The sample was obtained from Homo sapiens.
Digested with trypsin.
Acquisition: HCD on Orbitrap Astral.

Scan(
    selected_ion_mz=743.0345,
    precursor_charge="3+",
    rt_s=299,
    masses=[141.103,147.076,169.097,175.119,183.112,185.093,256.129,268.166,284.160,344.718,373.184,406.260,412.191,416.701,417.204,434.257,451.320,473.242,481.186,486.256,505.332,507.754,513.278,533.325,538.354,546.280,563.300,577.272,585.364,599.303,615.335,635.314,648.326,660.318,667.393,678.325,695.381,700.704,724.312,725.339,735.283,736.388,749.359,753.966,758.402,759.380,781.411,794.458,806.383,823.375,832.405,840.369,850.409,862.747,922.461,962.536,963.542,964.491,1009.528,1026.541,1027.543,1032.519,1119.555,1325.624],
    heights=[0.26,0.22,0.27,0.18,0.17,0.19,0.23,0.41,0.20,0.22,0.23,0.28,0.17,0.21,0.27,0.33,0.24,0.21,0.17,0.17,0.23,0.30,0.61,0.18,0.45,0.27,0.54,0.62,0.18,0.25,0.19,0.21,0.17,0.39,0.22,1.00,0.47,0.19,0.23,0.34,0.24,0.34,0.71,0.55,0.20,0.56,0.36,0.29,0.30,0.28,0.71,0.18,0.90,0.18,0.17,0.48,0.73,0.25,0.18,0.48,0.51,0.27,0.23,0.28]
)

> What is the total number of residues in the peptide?
Its length is 18 residues.

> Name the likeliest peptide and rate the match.
[+304.2071]-EEDATLSSPAVVM[+15.9949]PTM[+15.9949]GR
Probability: 0.99

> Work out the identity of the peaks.
175.119 (y1), 577.272 (y5), 724.312 (y6), 823.375 (y7), 412.191 (y7 2+), 922.461 (y8), 434.257 (b1), 563.300 (b2), 678.325 (b3), 749.359 (b4), 850.409 (b5), 513.278 (y5-CH4SO), 759.380 (y7-CH4SO), 1026.541 (y10-CH4SO), 660.318 (b3-H2O), 832.405 (b5-H2O), 1032.519 (b7-H2O), 1119.555 (b8-H2O), 406.260 (a1), 256.129 (internal SPA), 268.166 (internal PAV), 1027.543 (y10-CH4SO isotope)